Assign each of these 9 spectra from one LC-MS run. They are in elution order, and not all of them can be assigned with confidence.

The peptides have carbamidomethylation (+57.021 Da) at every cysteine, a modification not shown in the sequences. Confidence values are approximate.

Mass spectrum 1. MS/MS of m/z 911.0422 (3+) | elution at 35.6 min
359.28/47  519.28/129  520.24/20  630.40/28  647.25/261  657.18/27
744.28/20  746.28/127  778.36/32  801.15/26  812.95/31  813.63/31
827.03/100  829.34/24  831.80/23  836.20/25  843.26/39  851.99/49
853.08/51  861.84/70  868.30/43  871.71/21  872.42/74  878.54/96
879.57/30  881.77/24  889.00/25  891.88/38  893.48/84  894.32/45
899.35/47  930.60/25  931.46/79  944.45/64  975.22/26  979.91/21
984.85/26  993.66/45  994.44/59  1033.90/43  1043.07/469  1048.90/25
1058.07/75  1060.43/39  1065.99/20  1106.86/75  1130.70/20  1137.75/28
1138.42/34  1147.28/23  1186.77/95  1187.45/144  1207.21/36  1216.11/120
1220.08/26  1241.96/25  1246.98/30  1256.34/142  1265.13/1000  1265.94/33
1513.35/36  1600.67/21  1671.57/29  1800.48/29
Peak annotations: 359.28 y3, 519.28 y4, 647.25 y5, 746.28 y6, 931.46 y8, 1060.43 y9, 744.28 b9, 872.42 b11, 1600.67 b17, 1671.57 b18, 1043.07 b22++, 1106.86 b23++, 1187.45 b24++, 1265.13 b25++, 851.99 b19-H3PO4++, 891.88 b19-H2O++, 944.45 b21-H3PO4++, 1033.90 b22-H2O++, 1058.07 b23-H3PO4++, 1216.11 b25-H3PO4++, 1256.34 b25-H2O++ or b25-NH3++, 878.54 parent-H3PO4+++, 520.24 y4 13C
Best match: ITGLSSGGAGAS(+79.97)DDEDSAEGQVQCRPS
Posterior probability: 0.70
Lower-ranked matches: ITGLSSGGAGASDDEDS(+79.97)AEGQVQCRPS (0.30)
Too few site-determining ions to place the modification firmly.

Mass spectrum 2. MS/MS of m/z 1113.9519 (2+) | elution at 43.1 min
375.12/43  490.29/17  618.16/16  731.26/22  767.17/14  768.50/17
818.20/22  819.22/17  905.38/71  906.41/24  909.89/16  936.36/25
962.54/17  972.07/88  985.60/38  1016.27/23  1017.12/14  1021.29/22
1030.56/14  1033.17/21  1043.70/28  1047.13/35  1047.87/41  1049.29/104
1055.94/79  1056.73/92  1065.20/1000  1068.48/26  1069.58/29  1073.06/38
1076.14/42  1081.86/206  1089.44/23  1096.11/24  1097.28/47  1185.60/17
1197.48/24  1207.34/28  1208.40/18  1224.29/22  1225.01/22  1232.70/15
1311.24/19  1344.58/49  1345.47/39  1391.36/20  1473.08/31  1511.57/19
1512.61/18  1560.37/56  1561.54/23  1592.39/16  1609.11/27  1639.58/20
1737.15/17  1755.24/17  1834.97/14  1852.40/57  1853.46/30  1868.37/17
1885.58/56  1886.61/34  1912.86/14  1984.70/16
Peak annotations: 375.12 y3, 731.26 y6, 818.20 y7, 905.38 y8, 1068.48 y9, 1197.48 y10, 1344.58 y11, 985.60 y16++, 936.36 y16-H3PO4++, 972.07 y17-H3PO4++, 1224.29 b11-H3PO4, 1511.57 b14-H3PO4, 1639.58 b15-H3PO4, 1885.58 b17-H3PO4, 1065.20 parent-H3PO4++, 906.41 y8 13C, 1345.47 y11 13C, 1512.61 b14-H3PO4 13C, 1886.61 b17-H3PO4 13C
Best match: SVAS(+79.97)NQSEM(+15.99)EYSSLQDMPK
Posterior probability: 0.85
Lower-ranked matches: SVASNQS(+79.97)EM(+15.99)EYSSLQDMPK (0.10)
Too few site-determining ions to place the modification firmly.

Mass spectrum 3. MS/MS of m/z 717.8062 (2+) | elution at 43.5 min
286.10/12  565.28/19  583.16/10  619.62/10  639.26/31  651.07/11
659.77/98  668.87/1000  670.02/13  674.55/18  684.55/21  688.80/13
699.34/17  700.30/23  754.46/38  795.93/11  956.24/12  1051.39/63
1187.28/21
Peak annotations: 639.26 y5, 754.46 y6, 1051.39 y9, 1187.28 b10, 286.10 b3-H3PO4, 583.16 b6-H3PO4, 668.87 parent-H3PO4++
Best match: SS(+79.97)EPSIDYLDTK
Posterior probability: 0.65
Lower-ranked matches: S(+79.97)SEPSIDYLDTK (0.20)
Too few site-determining ions to place the modification firmly.

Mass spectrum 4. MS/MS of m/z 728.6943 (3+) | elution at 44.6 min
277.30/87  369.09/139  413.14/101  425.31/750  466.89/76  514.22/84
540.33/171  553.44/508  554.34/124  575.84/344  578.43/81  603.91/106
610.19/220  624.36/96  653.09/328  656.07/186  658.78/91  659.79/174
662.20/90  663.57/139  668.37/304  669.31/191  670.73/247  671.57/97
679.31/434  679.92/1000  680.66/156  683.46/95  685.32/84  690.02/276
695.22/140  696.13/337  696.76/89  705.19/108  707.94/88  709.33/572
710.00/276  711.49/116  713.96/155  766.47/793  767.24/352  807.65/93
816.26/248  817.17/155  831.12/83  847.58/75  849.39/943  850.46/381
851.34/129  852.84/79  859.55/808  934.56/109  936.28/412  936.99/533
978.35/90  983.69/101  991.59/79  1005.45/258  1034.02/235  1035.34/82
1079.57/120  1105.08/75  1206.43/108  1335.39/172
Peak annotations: 277.30 y5++, 624.36 y6, 849.39 y8, 425.31 y8++, 978.35 y9, 1079.57 y10, 540.33 y10++, 575.84 y11++, 709.33 y14++, 766.47 y15++, 831.12 y16++, 859.55 y17++, 466.89 b4, 653.09 b6, 1206.43 b12, 603.91 b12++, 1335.39 b13, 668.37 b13++, 1005.45 b20++, 369.09 b4-H3PO4, 707.94 b14-H2O++, 553.44 b11++ or y5, 816.26 b16++ or b17-H3PO4++, 696.13 parent-H3PO4+++, 850.46 y8 13C
Best match: SIS(+79.97)VGENPGLATEPQAPAPIR
Posterior probability: 0.65
Lower-ranked matches: S(+79.97)ISVGENPGLATEPQAPAPIR (0.30)
Too few site-determining ions to place the modification firmly.

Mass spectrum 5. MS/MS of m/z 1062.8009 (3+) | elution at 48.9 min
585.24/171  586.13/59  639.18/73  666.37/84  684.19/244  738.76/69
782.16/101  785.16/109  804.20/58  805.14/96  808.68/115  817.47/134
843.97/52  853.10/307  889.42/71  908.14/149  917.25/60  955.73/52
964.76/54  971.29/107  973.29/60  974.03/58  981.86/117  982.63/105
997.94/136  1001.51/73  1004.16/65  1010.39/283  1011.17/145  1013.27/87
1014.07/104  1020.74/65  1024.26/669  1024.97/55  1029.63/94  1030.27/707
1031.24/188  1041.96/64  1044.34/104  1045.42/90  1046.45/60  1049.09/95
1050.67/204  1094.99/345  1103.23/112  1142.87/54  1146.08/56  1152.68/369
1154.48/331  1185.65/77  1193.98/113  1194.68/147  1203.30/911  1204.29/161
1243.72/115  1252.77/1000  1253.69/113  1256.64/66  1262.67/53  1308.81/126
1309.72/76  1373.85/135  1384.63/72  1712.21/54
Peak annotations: 1001.51 y9, 1308.81 y12, 817.47 y15++, 853.10 y16++, 917.25 y17++, 1094.99 y21++, 1152.68 y22++, 1203.30 y23++, 1252.77 y24++, 1373.85 y26++, 782.16 b7, 804.20 y16-H3PO4++, 843.97 y16-H2O++, 908.14 y17-H2O++, 1050.67 y20-H2O++, 1154.48 y23-H3PO4++, 1243.72 y24-H2O++, 585.24 b6-H3PO4, 684.19 b7-H3PO4, 971.29 b10-H3PO4, 1384.63 b14-H3PO4, 1044.34 b21-H3PO4++, 1030.27 parent-H3PO4+++, 586.13 b6-H3PO4 13C, 1309.72 y12 13C
Best match: SGS(+79.97)EEIVTDAGDLQAGTS(+79.97)LHGSQELLANAR
Posterior probability: 0.25
Lower-ranked matches: S(+79.97)GSEEIVTDAGDLQAGTS(+79.97)LHGSQELLANAR (0.20); SGS(+79.97)EEIVTDAGDLQAGTSLHGS(+79.97)QELLANAR (0.20); S(+79.97)GSEEIVTDAGDLQAGTSLHGS(+79.97)QELLANAR (0.10)
Too few site-determining ions to place the modification firmly.

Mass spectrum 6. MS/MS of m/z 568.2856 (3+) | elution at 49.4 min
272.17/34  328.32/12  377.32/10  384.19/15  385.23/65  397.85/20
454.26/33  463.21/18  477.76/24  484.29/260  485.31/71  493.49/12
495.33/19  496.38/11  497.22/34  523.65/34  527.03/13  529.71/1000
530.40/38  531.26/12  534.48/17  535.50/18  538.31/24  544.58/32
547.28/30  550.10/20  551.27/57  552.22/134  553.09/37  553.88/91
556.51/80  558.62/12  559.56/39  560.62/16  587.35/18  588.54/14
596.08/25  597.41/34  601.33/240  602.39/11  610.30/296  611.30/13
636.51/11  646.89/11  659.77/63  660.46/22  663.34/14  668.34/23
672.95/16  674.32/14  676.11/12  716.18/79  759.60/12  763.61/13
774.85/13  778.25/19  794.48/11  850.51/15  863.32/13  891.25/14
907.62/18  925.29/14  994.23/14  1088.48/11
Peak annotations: 272.17 y2, 385.23 y3, 484.29 y4, 597.41 y5, 552.22 b5, 553.88 b10++, 610.30 b11++, 659.77 b12++, 551.27 b6-H3PO4, 601.33 b11-H2O++, 485.31 y4 13C, 553.09 b5 13C
Best match: SS(+79.97)PAEPELNTIVIPR
Posterior probability: 0.90
Lower-ranked matches: S(+79.97)SPAEPELNTIVIPR (0.05)
Too few site-determining ions to place the modification firmly.

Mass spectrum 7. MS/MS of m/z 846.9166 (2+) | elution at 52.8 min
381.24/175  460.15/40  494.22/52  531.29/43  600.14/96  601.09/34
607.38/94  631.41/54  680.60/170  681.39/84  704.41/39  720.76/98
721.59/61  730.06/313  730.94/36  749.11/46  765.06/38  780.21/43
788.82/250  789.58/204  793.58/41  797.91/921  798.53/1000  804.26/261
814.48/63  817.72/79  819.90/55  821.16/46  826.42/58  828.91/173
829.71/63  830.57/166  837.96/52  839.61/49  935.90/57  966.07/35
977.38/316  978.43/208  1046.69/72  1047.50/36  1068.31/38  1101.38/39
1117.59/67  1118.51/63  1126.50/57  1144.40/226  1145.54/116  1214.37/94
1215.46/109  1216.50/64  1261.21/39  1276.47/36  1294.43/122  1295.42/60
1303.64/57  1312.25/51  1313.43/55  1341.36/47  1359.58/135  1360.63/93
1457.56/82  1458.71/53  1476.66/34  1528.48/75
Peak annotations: 381.24 y3, 494.22 y4, 607.38 y5, 793.58 y7, 977.38 y9, 1144.40 y10, 1215.46 y11, 1359.58 y13, 730.06 y14++, 1046.69 y10-H3PO4, 1126.50 y10-H2O, 1117.59 y11-H3PO4, 631.41 y13-H3PO4++, 720.76 y14-H2O++, 460.15 b5-H2O, 531.29 b6-H2O, 1068.31 b11-H2O, 1101.38 b12-H3PO4, 1214.37 b13-H3PO4, 1294.43 b13-H2O, 1457.56 b14-H2O, 680.60 y13++ or y14-H3PO4++, 797.91 parent-H3PO4++, 837.96 parent-H2O++, 978.43 y9 13C, 1047.50 y10-H3PO4 13C, 1145.54 y10 13C, 1216.50 y11 13C, 1295.42 b13-H2O 13C
Best match: FSVGSAS(+79.97)PSSVLLYAK
Posterior probability: 0.98

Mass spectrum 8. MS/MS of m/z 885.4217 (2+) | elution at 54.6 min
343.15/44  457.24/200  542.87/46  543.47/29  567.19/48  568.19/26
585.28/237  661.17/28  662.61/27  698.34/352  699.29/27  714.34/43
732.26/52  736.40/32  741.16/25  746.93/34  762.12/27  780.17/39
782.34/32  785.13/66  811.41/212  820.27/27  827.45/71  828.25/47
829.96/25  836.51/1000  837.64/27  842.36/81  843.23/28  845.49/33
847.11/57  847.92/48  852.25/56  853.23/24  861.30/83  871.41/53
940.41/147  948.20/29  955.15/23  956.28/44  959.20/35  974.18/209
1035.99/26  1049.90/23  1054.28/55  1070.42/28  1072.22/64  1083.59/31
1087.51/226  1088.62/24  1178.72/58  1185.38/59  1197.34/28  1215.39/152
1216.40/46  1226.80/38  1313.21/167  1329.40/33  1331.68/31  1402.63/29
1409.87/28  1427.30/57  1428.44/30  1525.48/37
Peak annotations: 343.15 y3, 457.24 y4, 585.28 y5, 698.34 y6, 811.41 y7, 940.41 y8, 1087.51 y9, 1331.68 y11, 1402.63 y12, 842.36 y14++, 959.20 b8, 1072.22 b9, 1185.38 b10, 567.19 y5-H2O, 1070.42 y9-NH3, 736.40 y13-H3PO4++, 732.26 b7-H3PO4, 861.30 b8-H3PO4, 1054.28 b9-H2O, 1215.39 b11-H3PO4, 1329.40 b12-H3PO4, 836.51 parent-H3PO4++, 699.29 y6 13C, 1088.62 y9 13C, 1216.40 b11-H3PO4 13C
Best match: SLS(+79.97)ADEFEILQNPVK
Posterior probability: 0.95

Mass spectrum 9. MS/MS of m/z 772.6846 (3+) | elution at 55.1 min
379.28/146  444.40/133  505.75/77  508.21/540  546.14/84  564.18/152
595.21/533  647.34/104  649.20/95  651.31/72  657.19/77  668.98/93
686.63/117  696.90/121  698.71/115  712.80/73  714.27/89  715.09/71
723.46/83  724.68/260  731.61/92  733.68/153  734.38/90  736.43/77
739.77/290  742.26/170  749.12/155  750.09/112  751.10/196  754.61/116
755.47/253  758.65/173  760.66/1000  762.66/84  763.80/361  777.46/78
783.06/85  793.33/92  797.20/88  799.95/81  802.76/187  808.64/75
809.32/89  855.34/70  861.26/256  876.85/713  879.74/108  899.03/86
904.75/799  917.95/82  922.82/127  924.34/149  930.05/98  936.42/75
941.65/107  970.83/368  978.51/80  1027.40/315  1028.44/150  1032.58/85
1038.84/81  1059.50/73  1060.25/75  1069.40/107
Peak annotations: 508.21 y4, 595.21 y5, 809.32 y7, 924.34 y8, 876.85 y15++, 970.83 y17++, 564.18 b5, 936.42 b8, 647.34 b11++, 696.90 b12++, 904.75 b16++, 546.14 b5-H2O, 754.61 b13++ or y13++
Best match: IDFSTPFQVEEVDDVSPS(+79.97)PK
Posterior probability: 0.90

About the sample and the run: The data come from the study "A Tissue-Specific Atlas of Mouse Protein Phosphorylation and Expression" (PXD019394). This one is from Mus musculus. Tissue protein extracts separated by SDS-PAGE (65 µg), gel slices digested in-gel with trypsin; phosphopeptides enriched by SCX fractionation and IMAC; LC-MS/MS on LTQ-Velos-Orbitrap. Recorded for this sample: run type: fraction series; material: testis; extract: phosphopeptides, SCX-IMAC enrichment; fraction: 3. Digestion protease: trypsin. The technique used to fragment the peptides was CID. The fragment scans are low resolution (about ±0.5 m/z).